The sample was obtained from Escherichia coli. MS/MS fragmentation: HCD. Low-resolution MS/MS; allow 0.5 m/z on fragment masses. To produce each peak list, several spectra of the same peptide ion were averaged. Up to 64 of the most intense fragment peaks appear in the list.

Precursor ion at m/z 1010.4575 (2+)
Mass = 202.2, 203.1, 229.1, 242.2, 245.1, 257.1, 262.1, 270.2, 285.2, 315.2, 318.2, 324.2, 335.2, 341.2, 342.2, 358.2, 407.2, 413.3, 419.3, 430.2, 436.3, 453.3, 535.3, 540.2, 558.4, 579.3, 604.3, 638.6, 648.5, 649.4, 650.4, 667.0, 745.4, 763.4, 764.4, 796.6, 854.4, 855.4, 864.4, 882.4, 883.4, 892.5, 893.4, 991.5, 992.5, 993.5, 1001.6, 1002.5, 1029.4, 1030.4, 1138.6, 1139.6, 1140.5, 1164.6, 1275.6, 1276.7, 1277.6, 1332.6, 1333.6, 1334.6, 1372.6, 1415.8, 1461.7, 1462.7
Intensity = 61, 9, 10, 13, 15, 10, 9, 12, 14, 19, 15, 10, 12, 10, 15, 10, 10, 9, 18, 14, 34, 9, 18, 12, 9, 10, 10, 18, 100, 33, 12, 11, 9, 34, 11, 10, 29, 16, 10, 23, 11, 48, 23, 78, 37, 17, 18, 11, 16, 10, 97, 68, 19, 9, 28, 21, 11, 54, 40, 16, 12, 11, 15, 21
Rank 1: SNLDEEGHFVEDLVTC[Carbamidomethyl]R
Estimated probability: 99%
Could also be: n/a
Molecular formula: C84H130N24O32S; Calculated mass: 2018.9004 Da; Protein: DNA-directed RNA polymerase subunit beta (rpoB, P0A8V2); Species: Escherichia coli; Residues the ladder does not order: S1-N2, C16-R17
Matched peaks: 202.2: b2, 315.2: b3, 318.2: y2-NH3, 335.2: y2, 413.3: b4-NH3, 419.3: y3-NH3, 430.2: b4, 436.3: y3, 535.3: y4, 638.6: y10++, 648.5: y5, 649.4: y5 M+1, 667.0: y11++, 745.4: b7 or y6-H2O, 763.4: y6, 764.4: y6 M+1, 854.4: a8, 864.4: b8-H2O, 882.4: b8, 883.4: b8 M+1, 892.5: y7, 893.4: y7 M+1, 991.5: y8, 992.5: y8 M+1, 1001.6: precursor-H2O++, 1029.4: b9, 1030.4: b9 M+1, 1138.6: y9, 1139.6: y9 M+1, 1275.6: y10, 1276.7: y10 M+1, 1332.6: y11, 1333.6: y11 M+1, 1372.6: b12, 1461.7: y12